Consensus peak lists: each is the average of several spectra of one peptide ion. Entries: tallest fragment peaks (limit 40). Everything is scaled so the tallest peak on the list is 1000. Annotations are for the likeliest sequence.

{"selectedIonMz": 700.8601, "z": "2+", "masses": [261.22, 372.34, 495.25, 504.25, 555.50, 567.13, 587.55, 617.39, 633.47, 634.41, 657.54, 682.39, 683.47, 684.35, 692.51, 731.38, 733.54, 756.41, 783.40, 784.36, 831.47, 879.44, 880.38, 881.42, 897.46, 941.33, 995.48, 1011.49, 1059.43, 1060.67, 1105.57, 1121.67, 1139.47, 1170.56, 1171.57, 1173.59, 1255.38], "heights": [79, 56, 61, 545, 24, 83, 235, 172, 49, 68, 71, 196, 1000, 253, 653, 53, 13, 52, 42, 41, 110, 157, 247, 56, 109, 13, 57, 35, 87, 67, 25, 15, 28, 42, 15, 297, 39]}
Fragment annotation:
y2: 261.22
y4: 504.25
y5: 617.39
y7: 831.47
y9: 1059.43
y10: 1173.59
y10^2+: 587.55
b6: 683.47
b7: 784.36
b8: 897.46
b9: 1011.49
y3-H2O: 372.34
b8-H2O: 879.44
b8-NH3: 880.38
a7: 756.41
b6 M+1: 684.35
b8-NH3 M+1: 881.42
Putative peptide: NINNNLTINENK
Match confidence: very high
Molecular formula: C57H97N19O22 | Monoisotopic mass: 1399.7056 Da | Order not shown by the fragments: N1-I2, N11-K12

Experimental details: Biological source: Plasmodium falciparum. For these spectra the fragmentation method was CID. Fragment tolerance: 0.5 m/z.